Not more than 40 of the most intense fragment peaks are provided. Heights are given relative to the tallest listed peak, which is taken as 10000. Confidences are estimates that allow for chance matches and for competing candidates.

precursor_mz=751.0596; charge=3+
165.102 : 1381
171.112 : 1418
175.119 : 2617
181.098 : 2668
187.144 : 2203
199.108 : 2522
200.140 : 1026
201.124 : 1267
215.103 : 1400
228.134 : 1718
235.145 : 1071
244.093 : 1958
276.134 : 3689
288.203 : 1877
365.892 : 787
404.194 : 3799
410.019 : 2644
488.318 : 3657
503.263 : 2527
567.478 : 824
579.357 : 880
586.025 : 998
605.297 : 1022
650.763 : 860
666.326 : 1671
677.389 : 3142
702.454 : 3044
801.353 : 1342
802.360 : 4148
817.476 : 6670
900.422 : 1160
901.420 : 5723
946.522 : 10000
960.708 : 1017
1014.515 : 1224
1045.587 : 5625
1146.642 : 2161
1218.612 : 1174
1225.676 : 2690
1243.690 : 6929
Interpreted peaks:
175.119	y1
288.203	y2
488.318	y4
702.454	y6
817.476	y7
946.522	y8
1045.587	y9
1146.642	y10
1243.690	y11
276.134	b2
404.194	b3
503.263	b4
666.326	b5
1225.676	y11-H2O
171.112	int PT-CO
181.098	int PT-H2O
199.108	int PT
200.140	int QV-CO
201.124	int TV
215.103	int VD
228.134	int QV
244.093	int DQ
Plausible peptides:
* FQQVYVDQPTVEDTISILR (confidence 99%)
Elemental formula: C101H159N25O33; Precursor mass error: +1.7 ppm; Matched intensity: 69%; Residues the ladder does not order: F1-Q2, V6-Q8, T14-I15, S16-I17

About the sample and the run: The sample under study is from Arabidopsis thaliana. Sample conditions: material: seedlings; time: 14 days; extract: anti-GFP co-immunoprecipitate. Digest: trypsin. Instrument of acquisition: Q Exactive. Fragment m/z values are singly charged equivalents where a charge could be assigned, and as recorded otherwise.